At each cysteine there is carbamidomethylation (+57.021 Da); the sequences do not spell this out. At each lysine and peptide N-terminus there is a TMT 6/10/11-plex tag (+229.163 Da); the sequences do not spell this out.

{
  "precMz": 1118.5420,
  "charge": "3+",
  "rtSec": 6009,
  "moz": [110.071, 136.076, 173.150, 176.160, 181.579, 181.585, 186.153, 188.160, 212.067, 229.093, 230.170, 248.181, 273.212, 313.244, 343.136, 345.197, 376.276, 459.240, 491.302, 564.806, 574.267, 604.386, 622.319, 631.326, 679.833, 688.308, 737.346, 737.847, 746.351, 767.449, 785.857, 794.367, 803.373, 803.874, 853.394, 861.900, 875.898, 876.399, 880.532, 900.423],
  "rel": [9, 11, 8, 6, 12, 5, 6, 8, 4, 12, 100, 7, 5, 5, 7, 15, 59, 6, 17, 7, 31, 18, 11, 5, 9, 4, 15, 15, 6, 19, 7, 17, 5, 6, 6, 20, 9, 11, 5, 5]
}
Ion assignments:
* 376.276 = y1 +K
* 491.302 = y2 +D
* 604.386 = y3 +L
* 767.449 = y4 +Y
* 880.532 = y5 +L
* 345.197 = b1 +D
* 459.240 = b2 +N
* 574.267 = b3 +D
* 688.308 = b4 +N
* 564.806 = b6-H3PO4++
* 622.319 = b7-H3PO4++
* 679.833 = b8-H3PO4++
* 737.346 = b9-H3PO4++
* 794.367 = b10-H3PO4++
* 875.898 = b11-H3PO4++
* 229.093 = internal NN
* 343.136 = internal NNN
* 136.076 = imm Y
* 230.170 = tag ion
* 737.847 = b9-H3PO4++ isotope
* 876.399 = b11-H3PO4++ isotope
Hits:
#1 DNDNKT[Phospho]DDDNYIAVNNNLYLDK [very high, 99%]
Molecular formula: C132[13C]12H225N33[15N]3O53P; Precursor mass error: -0.8 ppm; Share of listed intensity explained: 75%; Species: Plasmodium falciparum

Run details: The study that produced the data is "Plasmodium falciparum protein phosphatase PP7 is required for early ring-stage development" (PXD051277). Source organism: Plasmodium falciparum 3D7. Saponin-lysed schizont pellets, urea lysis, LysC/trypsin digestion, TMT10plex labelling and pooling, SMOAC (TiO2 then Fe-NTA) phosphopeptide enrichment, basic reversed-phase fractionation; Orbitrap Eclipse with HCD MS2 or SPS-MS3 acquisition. Recorded for this sample: strain: 3D7 DiCre PP7-HA:loxP; material: schizonts (saponin-lysed parasite pellet); medium: RPMI 1640 with Albumax II in human erythrocytes; extract: SMOAC phosphopeptide enrichment, basic reversed-phase fractionation; tmt channels: vehicle (DMSO) vs rapamycin-induced PP7 disruption, 5 each; fraction: fraction 4. The digestion used trypsin. These are HCD spectra acquired on Orbitrap Eclipse.